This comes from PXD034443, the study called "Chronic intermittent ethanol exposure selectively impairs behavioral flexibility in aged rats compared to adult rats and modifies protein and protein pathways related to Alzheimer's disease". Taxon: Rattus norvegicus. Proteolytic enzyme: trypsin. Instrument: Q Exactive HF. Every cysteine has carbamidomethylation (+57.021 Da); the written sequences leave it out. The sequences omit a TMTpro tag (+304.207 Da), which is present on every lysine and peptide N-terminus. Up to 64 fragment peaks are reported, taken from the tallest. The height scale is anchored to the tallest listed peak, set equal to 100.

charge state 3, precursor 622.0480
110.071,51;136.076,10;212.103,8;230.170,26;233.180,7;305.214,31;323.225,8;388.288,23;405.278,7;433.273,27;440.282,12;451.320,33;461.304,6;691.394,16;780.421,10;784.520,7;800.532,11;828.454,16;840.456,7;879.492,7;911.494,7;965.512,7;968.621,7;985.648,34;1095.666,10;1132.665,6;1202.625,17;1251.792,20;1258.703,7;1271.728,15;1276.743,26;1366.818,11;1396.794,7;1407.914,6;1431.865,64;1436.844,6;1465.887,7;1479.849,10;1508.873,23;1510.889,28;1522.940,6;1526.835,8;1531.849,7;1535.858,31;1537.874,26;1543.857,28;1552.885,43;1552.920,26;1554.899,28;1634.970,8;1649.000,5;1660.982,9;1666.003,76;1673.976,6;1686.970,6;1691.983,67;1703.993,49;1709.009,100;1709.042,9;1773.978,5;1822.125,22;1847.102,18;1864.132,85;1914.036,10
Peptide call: QPSYVPAPLRK
Posterior probability: 0.90
Runners-up: nothing close
Elemental formula: C74[13C]14H144N18[15N]4O21
Monoisotopic mass: 1863.1227 Da
Error: -0.3 ppm
Explained intensity: 25%
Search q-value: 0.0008
Annotation:
110.071,51 "unknown";136.076,10 "Y immonium";212.103,8 "unknown";230.170,26 "unknown";233.180,7 "unknown";305.214,31 "cleaved tag";323.225,8 "unknown";388.288,23 "unknown";405.278,7 "a1";433.273,27 "b1";440.282,12 "unknown";451.320,33 "y1";461.304,6 "unknown";691.394,16 "unknown";780.421,10 "b4";784.520,7 "unknown";800.532,11 "y4-NH3";828.454,16 "unknown";840.456,7 "unknown";879.492,7 "b5";911.494,7 "unknown";965.512,7 "unknown";968.621,7 "y6-NH3";985.648,34 "y6";1095.666,10 "unknown";1132.665,6 "unknown";1202.625,17 "unknown";1251.792,20 "unknown";1258.703,7 "unknown";1271.728,15 "unknown";1276.743,26 "unknown";1366.818,11 "unknown";1396.794,7 "b10-NH3";1407.914,6 "unknown";1431.865,64 "y10";1436.844,6 "unknown";1465.887,7 "unknown";1479.849,10 "unknown";1508.873,23 "unknown";1510.889,28 "unknown";1522.940,6 "unknown";1526.835,8 "unknown";1531.849,7 "unknown";1535.858,31 "unknown";1537.874,26 "unknown";1543.857,28 "unknown";1552.885,43 "unknown";1552.920,26 "unknown";1554.899,28 "unknown";1634.970,8 "unknown";1649.000,5 "unknown";1660.982,9 "unknown";1666.003,76 "unknown";1673.976,6 "unknown";1686.970,6 "unknown";1691.983,67 "unknown";1703.993,49 "unknown";1709.009,100 "unknown";1709.042,9 "unknown";1773.978,5 "unknown";1822.125,22 "unknown";1847.102,18 "unknown";1864.132,85 "prec";1914.036,10 "unknown"